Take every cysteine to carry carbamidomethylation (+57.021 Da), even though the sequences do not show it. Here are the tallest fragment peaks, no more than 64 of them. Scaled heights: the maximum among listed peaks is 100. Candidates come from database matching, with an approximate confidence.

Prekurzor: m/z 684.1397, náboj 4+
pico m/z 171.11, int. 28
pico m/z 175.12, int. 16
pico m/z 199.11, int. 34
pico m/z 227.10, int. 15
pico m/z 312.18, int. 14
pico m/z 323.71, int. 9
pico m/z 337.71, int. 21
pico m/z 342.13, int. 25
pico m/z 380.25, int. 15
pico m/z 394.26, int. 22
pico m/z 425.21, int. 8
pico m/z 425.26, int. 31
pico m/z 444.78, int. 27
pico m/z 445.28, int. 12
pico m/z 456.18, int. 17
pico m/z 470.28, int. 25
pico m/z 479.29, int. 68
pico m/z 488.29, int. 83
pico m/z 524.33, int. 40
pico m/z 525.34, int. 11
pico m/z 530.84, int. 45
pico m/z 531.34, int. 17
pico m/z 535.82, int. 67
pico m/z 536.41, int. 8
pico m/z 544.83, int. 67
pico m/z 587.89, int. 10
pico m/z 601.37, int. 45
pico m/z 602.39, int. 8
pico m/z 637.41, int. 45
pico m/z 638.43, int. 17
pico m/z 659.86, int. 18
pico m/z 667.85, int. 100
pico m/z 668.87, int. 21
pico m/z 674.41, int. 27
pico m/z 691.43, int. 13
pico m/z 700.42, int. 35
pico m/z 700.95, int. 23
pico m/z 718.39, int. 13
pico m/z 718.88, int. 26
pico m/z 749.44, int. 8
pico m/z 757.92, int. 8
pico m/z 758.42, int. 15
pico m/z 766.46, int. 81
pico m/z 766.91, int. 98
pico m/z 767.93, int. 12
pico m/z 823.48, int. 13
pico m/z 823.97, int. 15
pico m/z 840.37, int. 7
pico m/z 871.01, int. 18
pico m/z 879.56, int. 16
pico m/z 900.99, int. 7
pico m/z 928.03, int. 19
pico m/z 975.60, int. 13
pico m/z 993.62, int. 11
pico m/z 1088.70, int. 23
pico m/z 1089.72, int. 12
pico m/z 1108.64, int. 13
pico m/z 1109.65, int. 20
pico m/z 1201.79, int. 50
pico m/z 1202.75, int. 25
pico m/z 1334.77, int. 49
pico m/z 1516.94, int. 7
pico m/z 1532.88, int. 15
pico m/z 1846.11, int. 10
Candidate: APLRVHITSLLPTPEDNLEIVLHR (confidence 99%)
Precursor mass error: -1.5 ppm
Matched intensity: 60%
Protein: Glycodelin (PAEP, P09466)
Residues whose order the peaks leave open: A1-H6, P12-T13, P14-L18
Peak identities:
  175.12 y1 +R
  312.18 y2 +H
  425.26 y3 +L
  524.33 y4 +V
  637.41 y5 +I
  766.46 y6 +E
  667.85 y11++
  766.91 y13++ +PT
  674.41 b6
  337.71 b6++
  394.26 b7++ +I
  444.78 b8++ +T
  488.29 b9++ +S
  544.83 b10++ +L
  601.37 b11++ +L
  700.42 b13++ +PT
  749.44 y6-NH3
  479.29 b9-H2O++
  535.82 b10-H2O++
  691.43 b13-H2O++
  171.11 int. PT-CO
  199.11 int. PT
  227.10 int. PE
  342.13 int. PED

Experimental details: Species: Homo sapiens. Proteolysis was carried out with trypsin. Fragment ions were generated by HCD.